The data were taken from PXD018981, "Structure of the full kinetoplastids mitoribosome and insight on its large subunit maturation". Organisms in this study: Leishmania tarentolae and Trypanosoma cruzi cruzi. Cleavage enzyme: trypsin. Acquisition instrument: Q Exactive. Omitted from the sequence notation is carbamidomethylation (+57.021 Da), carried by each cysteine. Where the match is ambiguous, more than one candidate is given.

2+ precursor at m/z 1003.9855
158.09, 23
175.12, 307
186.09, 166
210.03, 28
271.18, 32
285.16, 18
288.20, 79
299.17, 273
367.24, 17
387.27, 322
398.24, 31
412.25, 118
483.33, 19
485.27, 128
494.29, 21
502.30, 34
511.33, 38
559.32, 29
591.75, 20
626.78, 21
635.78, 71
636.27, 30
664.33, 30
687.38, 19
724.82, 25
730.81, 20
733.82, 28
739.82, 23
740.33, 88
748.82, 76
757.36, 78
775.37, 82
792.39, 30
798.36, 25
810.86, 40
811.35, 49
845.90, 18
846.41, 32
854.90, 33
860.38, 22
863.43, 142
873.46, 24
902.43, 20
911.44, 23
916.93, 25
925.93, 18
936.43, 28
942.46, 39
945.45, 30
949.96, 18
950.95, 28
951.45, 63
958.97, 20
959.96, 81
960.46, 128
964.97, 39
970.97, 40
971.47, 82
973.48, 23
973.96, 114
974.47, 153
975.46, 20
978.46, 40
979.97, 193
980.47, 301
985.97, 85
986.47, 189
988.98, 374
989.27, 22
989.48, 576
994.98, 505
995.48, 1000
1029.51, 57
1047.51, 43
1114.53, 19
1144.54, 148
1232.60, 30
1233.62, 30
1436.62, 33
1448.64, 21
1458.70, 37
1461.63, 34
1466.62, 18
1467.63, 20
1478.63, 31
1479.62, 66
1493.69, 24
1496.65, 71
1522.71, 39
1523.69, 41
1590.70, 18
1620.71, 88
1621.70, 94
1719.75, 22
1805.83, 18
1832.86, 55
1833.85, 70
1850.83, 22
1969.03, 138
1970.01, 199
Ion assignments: 175.12: y1 +R, 288.20: y2 +I, 387.27: y3 +V, 502.30: y4 +D, 559.32: y5 +G, 687.38: y6 +Q, 873.46: y7 +W, 1047.51: y9 +SS, 1232.60: y11 +AN, 1496.65: y13 +PE[Cation:Ca], 748.82: y13++, 798.36: y14++ +V, 854.90: y15++ +L, 911.44: y16++ +I, 186.09: b2 +AN, 299.17: b3 +I, 412.25: b4 +L, 511.33: b5 +V, 775.37: b7 +PE[Cation:Ca], 846.41: b8 +A, 960.46: b9 +N, 1448.64: b13, 1620.71: b15 +GD, 1719.75: b16 +V, 1832.86: b17 +I, 485.27: y4-NH3, 1029.51: y9-H2O, 1144.54: y10-NH3, 1478.63: y13-H2O, 1479.62: y13-NH3, 739.82: y13-H2O++, 845.90: y15-H2O++, 902.43: y16-H2O++, 959.96: y17-NH3++, 494.29: b5-NH3, 757.36: b7-H2O, 158.09: a2, 271.18: a3, 483.33: a5, 994.98: parent-H2O++, 995.48: parent-NH3++, 1833.85: b17 13C
Proposed peptide: ANILVPEANSSWQGDVIR with a calcium ion in place of two protons (+37.947 Da) (unlocalised) [fairly confident]
Precursor neutral mass: 2005.956 Da